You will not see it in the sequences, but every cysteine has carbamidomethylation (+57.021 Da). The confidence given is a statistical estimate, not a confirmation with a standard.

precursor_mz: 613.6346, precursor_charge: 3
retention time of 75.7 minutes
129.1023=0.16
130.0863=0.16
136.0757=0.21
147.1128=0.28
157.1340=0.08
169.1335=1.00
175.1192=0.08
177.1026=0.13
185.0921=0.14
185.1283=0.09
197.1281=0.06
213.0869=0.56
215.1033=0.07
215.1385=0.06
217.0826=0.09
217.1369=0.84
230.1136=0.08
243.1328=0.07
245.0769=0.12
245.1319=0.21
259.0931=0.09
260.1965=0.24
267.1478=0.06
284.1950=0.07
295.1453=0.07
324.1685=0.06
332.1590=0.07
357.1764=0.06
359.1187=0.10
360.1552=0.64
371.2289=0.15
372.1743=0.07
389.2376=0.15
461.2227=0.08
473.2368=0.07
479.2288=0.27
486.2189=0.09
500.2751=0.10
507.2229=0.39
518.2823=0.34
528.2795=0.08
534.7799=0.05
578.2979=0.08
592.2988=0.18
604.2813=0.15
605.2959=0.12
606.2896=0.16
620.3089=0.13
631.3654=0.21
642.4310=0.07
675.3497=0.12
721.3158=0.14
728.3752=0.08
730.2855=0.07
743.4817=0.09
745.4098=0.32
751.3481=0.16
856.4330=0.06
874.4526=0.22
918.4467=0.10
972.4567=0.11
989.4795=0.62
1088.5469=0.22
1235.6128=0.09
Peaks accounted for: 147.1128 (y1 +K) | 260.1965 (y2 +I) | 389.2376 (y3 +E) | 518.2823 (y4 +E) | 631.3654 (y5 +L) | 745.4098 (y6 +N) | 874.4526 (y7 +E) | 989.4795 (y8 +D) | 1088.5469 (y9 +V) | 1235.6128 (y10 +F) | 245.1319 (b2 +LM) | 604.2813 (b5 +PDF) | 751.3481 (b6 +F) | 129.1023 (y1-H2O) | 130.0863 (y1-NH3) | 371.2289 (y3-H2O) | 500.2751 (y4-H2O) | 856.4330 (y7-H2O) | 972.4567 (y8-NH3) | 217.1369 (a2) | 185.0921 (int. PD-CO) | 213.0869 (int. PD) | 215.1033 (int. VD) | 215.1385 (int. LE-CO) | 217.0826 (int. DE-CO) | 243.1328 (int. LE) | 245.0769 (int. DE) | 259.0931 (int. EE) | 267.1478 (int. FF-CO) | 295.1453 (int. FF) | 357.1764 (int. ENL) | 359.1187 (int. DEN) | 360.1552 (int. PDF) | 372.1743 (int. LEE) | 486.2189 (int. ENLE) | 507.2229 (int. PDFF) | 606.2896 (int. PDFFV) | 721.3158 (int. PDFFVD)
First choice: LMPDFFVDENLEEIK 0.99
Mods: none; Theoretical neutral mass: 1837.8808 Da; Precursor mass error: +0.6 ppm; Intensity explained: 69%; Bond coverage: 11 of 14; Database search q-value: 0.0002; Source protein: Hydroxysteroid dehydrogenase-like protein 2 (PSYICH_LOCUS8619, A0A9P0GF12); Residues: 271-285; Observed mass: 1837.882 Da

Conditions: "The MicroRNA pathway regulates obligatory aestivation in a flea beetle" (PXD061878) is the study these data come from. Biological source: Psylliodes chrysocephalus. The sample: material: whole body, adult females (pool of 4). Proteolysis was carried out with trypsin. Mass spectrometer Q Exactive, fragmentation HCD.